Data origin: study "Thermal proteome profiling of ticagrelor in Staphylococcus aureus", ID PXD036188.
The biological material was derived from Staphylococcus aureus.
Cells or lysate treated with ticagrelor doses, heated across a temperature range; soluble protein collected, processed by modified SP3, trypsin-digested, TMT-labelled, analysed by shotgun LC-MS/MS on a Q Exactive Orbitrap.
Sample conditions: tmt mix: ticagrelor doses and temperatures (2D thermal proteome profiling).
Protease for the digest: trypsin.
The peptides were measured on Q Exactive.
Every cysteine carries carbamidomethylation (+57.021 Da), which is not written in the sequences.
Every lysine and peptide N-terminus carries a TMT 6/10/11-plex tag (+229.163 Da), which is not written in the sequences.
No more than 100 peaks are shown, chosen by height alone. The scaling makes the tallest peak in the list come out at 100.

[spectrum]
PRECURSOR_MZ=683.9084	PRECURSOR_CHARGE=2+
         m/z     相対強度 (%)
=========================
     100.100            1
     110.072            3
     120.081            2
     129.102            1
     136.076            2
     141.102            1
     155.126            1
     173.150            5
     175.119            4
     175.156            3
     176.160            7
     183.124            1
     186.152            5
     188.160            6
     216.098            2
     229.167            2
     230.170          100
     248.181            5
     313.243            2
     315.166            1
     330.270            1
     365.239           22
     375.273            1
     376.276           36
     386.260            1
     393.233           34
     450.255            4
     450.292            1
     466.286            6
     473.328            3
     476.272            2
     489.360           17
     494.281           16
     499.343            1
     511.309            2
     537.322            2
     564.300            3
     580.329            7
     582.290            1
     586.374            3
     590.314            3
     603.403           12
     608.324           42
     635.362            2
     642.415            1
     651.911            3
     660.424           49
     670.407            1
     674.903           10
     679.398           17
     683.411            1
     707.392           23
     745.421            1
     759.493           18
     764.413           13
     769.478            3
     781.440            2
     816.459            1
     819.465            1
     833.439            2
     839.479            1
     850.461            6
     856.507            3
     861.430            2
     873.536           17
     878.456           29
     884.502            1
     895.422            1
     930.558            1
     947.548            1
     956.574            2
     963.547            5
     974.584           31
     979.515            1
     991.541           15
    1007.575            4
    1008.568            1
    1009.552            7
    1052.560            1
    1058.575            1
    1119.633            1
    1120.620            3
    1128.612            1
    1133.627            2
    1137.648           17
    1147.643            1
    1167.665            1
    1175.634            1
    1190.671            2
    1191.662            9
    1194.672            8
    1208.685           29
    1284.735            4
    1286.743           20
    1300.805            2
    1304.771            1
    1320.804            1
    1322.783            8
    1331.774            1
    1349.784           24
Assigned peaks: 230.170 cleaved tag; 660.424 y4; 608.324 b3; 376.276 y1; 393.233 b1; 974.584 y7; 878.456 b6; 707.392 b4; 365.239 a1; 759.493 y5; 489.360 y2; 679.398 a4; 873.536 y6; 494.281 b2; 991.541 b7; 764.413 b5; 603.403 y3; 674.903 precursor-H2O++; 580.329 a3; 850.461 a6; 466.286 a2; 963.547 a7; 856.507 y6-NH3; 590.314 b3-H2O; 586.374 y3-NH3; 216.098 int. TN; 136.076 Y immonium; 476.272 b2-H2O; 956.574 y7-H2O; 861.430 b6-NH3; 642.415 y4-H2O; 315.166 int. TNV
Possible sequences:
1. YTNVGNLK, probability 99%
PTMs: only the fixed ones
Elemental formula: C56[13C]8H105N13[15N]2O17
Calculated monoisotopic mass: 1365.8022 Da
Precursor mass error: +0.0 ppm
Bonds covered: 7 of 7
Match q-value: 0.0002
Neutral mass: 1365.802 Da